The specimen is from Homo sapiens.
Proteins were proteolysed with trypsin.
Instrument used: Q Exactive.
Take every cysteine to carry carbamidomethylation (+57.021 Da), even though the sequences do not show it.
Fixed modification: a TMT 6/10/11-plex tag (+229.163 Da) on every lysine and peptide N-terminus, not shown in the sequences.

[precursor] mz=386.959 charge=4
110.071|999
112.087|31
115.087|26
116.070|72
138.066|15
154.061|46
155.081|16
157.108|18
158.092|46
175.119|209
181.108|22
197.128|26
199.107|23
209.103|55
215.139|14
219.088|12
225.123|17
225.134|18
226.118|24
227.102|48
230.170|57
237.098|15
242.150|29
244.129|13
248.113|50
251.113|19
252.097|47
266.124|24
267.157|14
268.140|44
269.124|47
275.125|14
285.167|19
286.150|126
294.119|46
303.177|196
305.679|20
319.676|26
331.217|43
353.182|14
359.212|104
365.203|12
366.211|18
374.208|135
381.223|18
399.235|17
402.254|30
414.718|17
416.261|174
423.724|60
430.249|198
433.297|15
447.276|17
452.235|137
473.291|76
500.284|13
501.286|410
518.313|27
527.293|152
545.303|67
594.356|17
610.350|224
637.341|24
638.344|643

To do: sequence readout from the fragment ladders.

The precursor appears at m/z 386.959 with charge 4+; its neutral mass is 1543.807 Da.

y series from the C-terminal end, starting value H2O + H+ (19.018):
y1 175.119: +156.101 = R
y2 303.177: +128.058 = Q
y3 416.261: +113.084 = L/I
y4 545.303: +129.042 = E
Step from the final y ion to the whole peptide (MH+): 999.51 = a gap, not read here

Reading the b ions from the N-terminus, with a proton (1.007) as the start:
b1 359.212: +358.205 = E with the terminal +229.16
b2 430.249: +71.037 = A
b3 501.286: +71.037 = A
b4 638.344: +137.058 = H

Given the precursor mass, the b ion at 638.344 and the y ion at 545.303 break bonds that are 362.17 apart: a gap, not read here

So far the sequence reads EAAH[gap 362.17]ELQR, with masses in place of the unread parts. Any L could be I.

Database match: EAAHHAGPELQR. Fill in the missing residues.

The gap of 362.17 is HAGP, calculated 362.170.
Whole peptide: calculated 1543.806 Da, measured 1543.807.

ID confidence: confident, 99%
Annotated peaks: 175.119 is y1, 303.177 is y2, 416.261 is y3, 545.303 is y4, 359.212 is b1, 430.249 is b2, 501.286 is b3, 638.344 is b4, 319.676 is b4++, 423.724 is b6++, 452.235 is b7++, 157.108 is y1-H2O, 158.092 is y1-NH3, 285.167 is y2-H2O, 286.150 is y2-NH3, 399.235 is y3-NH3, 527.293 is y4-H2O, 414.718 is b6-H2O++, 331.217 is a1, 402.254 is a2, 473.291 is a3, 610.350 is a4, 155.081 is internal-GP, 181.108 is internal-AH-CO, 199.107 is internal-PE-CO, 209.103 is internal-AH, 226.118 is internal-AGP, 227.102 is internal-PE, 242.150 is internal-LQ, 266.124 is internal-HAG, 275.125 is internal-HH, 110.071 is Imm-H, 112.087 is Imm-R-NH3, 230.170 is whole tag